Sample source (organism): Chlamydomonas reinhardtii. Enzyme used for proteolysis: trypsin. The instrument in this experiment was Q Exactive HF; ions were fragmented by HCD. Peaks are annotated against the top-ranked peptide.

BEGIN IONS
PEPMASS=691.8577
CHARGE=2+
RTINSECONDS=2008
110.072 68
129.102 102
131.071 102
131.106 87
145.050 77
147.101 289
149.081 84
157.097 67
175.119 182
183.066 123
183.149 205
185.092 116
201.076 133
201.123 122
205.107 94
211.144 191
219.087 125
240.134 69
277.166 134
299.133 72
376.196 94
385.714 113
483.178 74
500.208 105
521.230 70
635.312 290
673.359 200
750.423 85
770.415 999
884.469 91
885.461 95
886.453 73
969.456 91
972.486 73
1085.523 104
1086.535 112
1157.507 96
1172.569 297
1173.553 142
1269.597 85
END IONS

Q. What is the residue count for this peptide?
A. 15 residues.

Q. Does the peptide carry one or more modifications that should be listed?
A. None.

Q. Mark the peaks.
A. {"175.119": "y1+ +R", "376.196": "y4+ +GGS", "673.359": "y7+ +PSL", "770.415": "y8+ +P", "385.714": "y8++", "884.469": "y9+ +N", "1085.523": "y12+ +GGS", "1172.569": "y13+ +S", "1269.597": "y14+ +P", "635.312": "y14++", "211.144": "b2+ +LP", "183.149": "a2+", "157.097": "int PS-CO", "185.092": "int PS", "201.123": "int SL", "299.133": "int SNP", "500.208": "int PSGGSN", "1086.535": "y12+ M+1"}

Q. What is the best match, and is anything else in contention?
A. LPSGGSNPPSLGGSR (99%)